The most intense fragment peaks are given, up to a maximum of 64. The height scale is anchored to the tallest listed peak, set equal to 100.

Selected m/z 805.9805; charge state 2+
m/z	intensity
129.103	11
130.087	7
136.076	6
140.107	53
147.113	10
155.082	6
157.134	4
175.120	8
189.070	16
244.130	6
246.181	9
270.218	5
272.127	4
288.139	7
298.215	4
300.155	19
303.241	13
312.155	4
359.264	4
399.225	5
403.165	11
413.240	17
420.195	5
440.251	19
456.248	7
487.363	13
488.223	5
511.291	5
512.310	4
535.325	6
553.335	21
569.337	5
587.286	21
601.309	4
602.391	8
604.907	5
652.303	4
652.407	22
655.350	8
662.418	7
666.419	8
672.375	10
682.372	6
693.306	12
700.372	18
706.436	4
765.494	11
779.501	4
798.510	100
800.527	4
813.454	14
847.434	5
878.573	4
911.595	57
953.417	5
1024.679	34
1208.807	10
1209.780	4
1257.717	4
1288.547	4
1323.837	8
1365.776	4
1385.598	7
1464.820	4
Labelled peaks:
147.113 → y1
246.181 → y2
359.264 → y3
487.363 → y4
602.391 → y5
798.510 → y7
911.595 → y8
1024.679 → y9
1208.807 → y10
604.907 → y10^2
1323.837 → y11
662.418 → y11^2
189.070 → b2
288.139 → b3
403.165 → b4
587.286 → b5
700.372 → b6
813.454 → b7
1365.776 → b12
129.103 → y1-H2O
130.087 → y1-NH3
672.375 → a6
244.130 → internal DK
270.218 → internal K[Propionyl]I-CO
272.127 → internal GVD
298.215 → internal K[Propionyl]I
300.155 → internal DK[Propionyl]
312.155 → internal PVD
399.225 → internal VDK[Propionyl]
413.240 → internal DK[Propionyl]I
440.251 → internal PVDK
456.248 → internal GVDK[Propionyl]
512.310 → internal VDK[Propionyl]I
553.335 → internal PVDKL
652.407 → internal PVDKLV
Call: MGVDK[Propionyl]IIPVDKLVK
Assignment confidence: highly likely
Formula: C74H131N17O20S
Monoisotopic mass: 1609.9477 Da
Mass error: -0.8 ppm
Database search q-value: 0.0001
Protein match: Microtubule-associated protein RP/EB family member 1 (MAPRE1, Q15691)
Neutral mass: 1609.946 Da

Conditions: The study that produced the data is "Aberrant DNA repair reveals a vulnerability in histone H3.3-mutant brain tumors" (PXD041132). The specimen is from Homo sapiens. Sample details: strain: U2OS; material: cells (histone gel bands from total extract). Digestion of the proteins employed trypsin. Instrument: Q Exactive HF, HCD.